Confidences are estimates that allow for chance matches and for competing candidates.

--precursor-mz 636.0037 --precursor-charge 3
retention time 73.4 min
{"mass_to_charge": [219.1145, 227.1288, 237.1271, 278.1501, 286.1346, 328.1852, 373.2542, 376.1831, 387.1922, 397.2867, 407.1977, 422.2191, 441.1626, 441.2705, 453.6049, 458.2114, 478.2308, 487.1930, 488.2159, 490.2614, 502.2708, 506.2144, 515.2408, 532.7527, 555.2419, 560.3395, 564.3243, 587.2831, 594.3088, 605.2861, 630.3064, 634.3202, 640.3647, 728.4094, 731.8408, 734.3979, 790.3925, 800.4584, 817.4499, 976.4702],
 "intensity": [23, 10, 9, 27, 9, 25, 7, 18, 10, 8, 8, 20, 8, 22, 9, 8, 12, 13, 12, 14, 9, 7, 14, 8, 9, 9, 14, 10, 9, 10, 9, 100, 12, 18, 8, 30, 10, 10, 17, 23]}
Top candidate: VLDLFASALDQVGVAEMK
Reliability: 90%
Elemental formula: C85H140N20O27S; Precursor mass error: -1.3 ppm; Explained intensity: 48%; Bond coverage: 8 of 17; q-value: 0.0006; Specificity: one end was not made by the enzyme; Stretches of unproven order: V1-D3, F5-A8, D10-V12, G13-V14, M17-K18
Annotation: y2 at 278.1501; y3 at 407.1977; y4 at 478.2308; y6 at 634.3202; y9 at 976.4702; b3 at 328.1852; b4 at 441.2705; b8 at 817.4499; y8-H2O++ at 422.2191; b7-H2O at 728.4094; DLF internal at 376.1831

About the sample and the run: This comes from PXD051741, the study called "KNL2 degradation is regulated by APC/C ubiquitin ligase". The origin of the sample is Arabidopsis thaliana. Recorded for this sample: extract: IgG bead affinity purification, in-gel tryptic digest. The protease here was trypsin. The instrument in this experiment was maXis.